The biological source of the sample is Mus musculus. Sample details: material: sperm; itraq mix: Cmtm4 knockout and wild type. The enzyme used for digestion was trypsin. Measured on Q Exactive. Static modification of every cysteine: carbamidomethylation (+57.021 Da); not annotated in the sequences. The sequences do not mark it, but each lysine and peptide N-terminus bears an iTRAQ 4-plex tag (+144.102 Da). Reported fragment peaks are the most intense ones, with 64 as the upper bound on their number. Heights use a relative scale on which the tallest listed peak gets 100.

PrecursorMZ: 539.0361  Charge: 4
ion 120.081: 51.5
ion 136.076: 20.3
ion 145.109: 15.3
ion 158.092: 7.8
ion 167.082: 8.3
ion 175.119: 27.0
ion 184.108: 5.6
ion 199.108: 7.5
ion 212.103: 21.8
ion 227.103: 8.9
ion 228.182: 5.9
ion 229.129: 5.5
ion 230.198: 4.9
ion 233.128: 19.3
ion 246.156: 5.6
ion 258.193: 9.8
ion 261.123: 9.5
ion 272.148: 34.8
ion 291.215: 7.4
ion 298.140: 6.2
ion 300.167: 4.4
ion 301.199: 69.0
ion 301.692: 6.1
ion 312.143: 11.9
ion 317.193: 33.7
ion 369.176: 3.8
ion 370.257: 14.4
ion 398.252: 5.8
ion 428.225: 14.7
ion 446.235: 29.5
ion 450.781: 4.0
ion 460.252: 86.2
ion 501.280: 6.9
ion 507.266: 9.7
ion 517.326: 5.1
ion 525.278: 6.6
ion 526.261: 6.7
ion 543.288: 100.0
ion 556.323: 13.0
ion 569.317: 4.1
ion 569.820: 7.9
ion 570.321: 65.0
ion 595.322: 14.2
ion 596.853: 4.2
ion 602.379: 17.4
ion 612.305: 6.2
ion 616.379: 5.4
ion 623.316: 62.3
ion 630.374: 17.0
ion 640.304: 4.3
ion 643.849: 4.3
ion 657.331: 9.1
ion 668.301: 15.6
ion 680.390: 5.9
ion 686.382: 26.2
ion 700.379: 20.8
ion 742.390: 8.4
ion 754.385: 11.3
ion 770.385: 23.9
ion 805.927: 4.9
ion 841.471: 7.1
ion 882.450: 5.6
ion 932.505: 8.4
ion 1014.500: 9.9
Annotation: 175.119 y1 +R, 246.156 y2 +A, 317.193 y3 +A, 446.235 y4 +E, 543.288 y5 +P, 272.148 y5++, 657.331 y6 +N, 754.385 y7 +P, 1014.500 y9 +PY, 643.849 y10++ +K, 258.193 b1 +L, 460.252 b3 +SD, 623.316 b4 +Y, 770.385 b5 +F, 570.321 b7++ +PK, 700.379 b9++ +PY, 805.927 b11++ +PN, 158.092 y1-NH3, 229.129 y2-NH3, 300.167 y3-NH3, 428.225 y4-H2O, 525.278 y5-H2O, 526.261 y5-NH3, 640.304 y6-NH3, 230.198 a1, 595.322 a4, 742.390 a5, 184.108 internal PN-CO, 199.108 internal PE-CO, 212.103 internal PN, 227.103 internal PE, 233.128 internal PY-CO, 261.123 internal PY, 298.140 internal PEA, 369.176 internal PEAA, 370.257 internal PK, 517.326 internal FPK, 630.374 internal PKPY, 680.390 internal YFPK, 841.471 internal PKPYPN, 120.081 Imm-F, 136.076 Imm-Y, 145.109 tag ion
Top candidate: LSDYFPKPYPNPEAAR (firm)
Modifications: only the fixed ones
Elemental formula: C95[13C]6H149N23[15N]2O27
Precursor error: -2.0 ppm
Intensity explained: 77%
Protein match: Cytochrome c1, heme protein, mitochondrial (Cyc1, Q9D0M3)
Residues the ladder does not order: S2-D3, P8-Y9